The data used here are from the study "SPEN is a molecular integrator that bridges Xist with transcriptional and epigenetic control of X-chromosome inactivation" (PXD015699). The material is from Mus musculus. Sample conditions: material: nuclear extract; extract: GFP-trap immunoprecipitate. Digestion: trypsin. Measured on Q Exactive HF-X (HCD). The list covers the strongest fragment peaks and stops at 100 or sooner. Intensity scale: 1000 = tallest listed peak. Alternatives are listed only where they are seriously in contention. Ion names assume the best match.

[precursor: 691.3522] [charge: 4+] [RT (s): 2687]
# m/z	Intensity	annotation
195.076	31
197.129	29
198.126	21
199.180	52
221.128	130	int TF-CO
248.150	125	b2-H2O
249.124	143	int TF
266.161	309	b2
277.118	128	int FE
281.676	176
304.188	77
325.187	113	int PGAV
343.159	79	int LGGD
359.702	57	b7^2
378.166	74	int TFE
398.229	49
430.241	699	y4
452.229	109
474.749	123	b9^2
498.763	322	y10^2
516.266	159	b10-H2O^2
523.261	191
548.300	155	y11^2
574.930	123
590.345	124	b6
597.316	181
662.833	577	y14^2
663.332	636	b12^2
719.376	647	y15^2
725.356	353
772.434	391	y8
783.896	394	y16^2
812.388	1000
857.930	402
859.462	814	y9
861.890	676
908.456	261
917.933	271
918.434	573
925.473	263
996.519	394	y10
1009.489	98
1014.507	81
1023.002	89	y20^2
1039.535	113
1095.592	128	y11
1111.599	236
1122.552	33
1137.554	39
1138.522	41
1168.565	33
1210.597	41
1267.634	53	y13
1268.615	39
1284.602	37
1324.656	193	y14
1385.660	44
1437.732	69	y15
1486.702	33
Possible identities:
* HKPGAVQETTFELGGDVHSGTALPASR (firm)
Chemical formula: C119H188N36O40; Calculated monoisotopic mass: 2761.3784 Da; Explained intensity: 56%; Bond coverage: 13 of 26; Precursor neutral mass: 2761.380 Da; Order not fixed by the main ion series: H1-K2, P3-V6, E8-T9, T10-F11, G15-D16, G20-L23, P24-R27